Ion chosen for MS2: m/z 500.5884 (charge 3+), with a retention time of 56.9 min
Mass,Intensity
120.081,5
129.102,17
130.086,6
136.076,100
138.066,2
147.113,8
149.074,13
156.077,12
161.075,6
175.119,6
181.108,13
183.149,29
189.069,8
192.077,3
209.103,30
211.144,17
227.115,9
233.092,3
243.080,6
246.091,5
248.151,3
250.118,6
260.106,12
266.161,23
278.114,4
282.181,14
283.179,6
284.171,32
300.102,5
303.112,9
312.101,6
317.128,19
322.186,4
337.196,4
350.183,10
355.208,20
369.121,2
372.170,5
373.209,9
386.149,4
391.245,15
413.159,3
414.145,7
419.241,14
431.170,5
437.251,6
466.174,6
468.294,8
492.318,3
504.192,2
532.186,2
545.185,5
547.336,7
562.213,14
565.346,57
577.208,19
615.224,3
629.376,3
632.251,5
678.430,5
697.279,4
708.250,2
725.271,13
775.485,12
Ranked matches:
- MQGMNYPLPIAHK: confident, 99%
PTMs: none | Theoretical neutral mass: 1498.7425 Da | Precursor error: +0.6 ppm | Bonds covered: 10 of 12 | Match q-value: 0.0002 | Protein's organism: Treponema denticola | Neutral mass: 1498.743 Da | Order taken from the database: M1-Q2, M4-N5
Fragment annotation: 136.076: immonium Y | 565.346: y5 | 284.171: y2 | 209.103: AH internal | 183.149: PL-CO internal | 266.161: y2-H2O | 355.208: y3 | 317.128: b3 | 129.102: y1-H2O | 211.144: PL internal | 419.241: PIAH internal | 282.181: PIA internal | 562.213: b5 | 725.271: b6 | 181.108: AH-CO internal | 775.485: y7 | 260.106: b2 | 303.112: GMN internal | 468.294: y4 | 147.113: y1 | 189.069: GM internal | 130.086: y1-NH3 | 161.075: GM-CO internal | 250.118: NY-CO internal | 283.179: y5 2+ | 466.174: GMNY internal | 243.080: b2-NH3 | 678.430: y6 | 431.170: QGMN internal | 545.185: b5-NH3 | 300.102: b3-NH3 | 246.091: MN internal | 697.279: a6 | 278.114: NY internal | 322.186: IAH internal | 337.196: y3-H2O | 492.318: PLPIA internal | 629.376: PLPIAH internal | 708.250: b6-NH3

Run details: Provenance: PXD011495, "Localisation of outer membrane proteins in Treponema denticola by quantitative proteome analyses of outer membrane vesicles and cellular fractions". Sample: Treponema denticola ATCC 35405. The sample: strain: ATCC 35405. The proteins were cleaved with trypsin. Which instrument? Q Exactive.